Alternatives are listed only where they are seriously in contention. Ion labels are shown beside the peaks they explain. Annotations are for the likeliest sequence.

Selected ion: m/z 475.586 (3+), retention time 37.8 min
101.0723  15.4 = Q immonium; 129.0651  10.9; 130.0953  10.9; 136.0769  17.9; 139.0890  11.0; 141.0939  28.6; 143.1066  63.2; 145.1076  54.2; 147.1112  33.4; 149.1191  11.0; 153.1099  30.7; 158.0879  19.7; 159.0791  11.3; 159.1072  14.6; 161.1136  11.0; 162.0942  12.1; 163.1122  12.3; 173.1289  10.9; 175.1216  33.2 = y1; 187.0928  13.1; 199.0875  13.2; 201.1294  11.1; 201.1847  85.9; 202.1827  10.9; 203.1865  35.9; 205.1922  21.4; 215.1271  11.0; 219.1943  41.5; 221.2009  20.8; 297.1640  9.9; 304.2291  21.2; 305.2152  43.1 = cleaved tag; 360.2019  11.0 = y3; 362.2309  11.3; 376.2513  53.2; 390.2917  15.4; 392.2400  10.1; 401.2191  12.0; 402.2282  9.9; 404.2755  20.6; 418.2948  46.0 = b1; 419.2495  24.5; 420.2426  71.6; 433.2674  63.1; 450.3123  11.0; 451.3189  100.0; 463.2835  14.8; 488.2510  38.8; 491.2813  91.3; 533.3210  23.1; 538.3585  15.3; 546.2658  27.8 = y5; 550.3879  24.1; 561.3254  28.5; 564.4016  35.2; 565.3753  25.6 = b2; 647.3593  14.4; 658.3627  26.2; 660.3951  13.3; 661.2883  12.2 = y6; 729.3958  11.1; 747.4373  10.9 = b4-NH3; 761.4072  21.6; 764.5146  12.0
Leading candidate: [iTRAQ8plex]-IFAQDGEGQR [probable, 90%]
Elemental formula: C54[13C]7H97N18[15N]O20; Monoisotopic mass: 1423.7362 Da; Intensity explained: 14%; Neutral mass: 1423.736 Da

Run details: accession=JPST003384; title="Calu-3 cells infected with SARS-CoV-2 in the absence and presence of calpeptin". The analysed material came from Homo sapiens. The sample: strain: Calu-3; material: cells. Enzymatic digestion was performed using trypsin. The peptides were measured on TripleTOF 5600.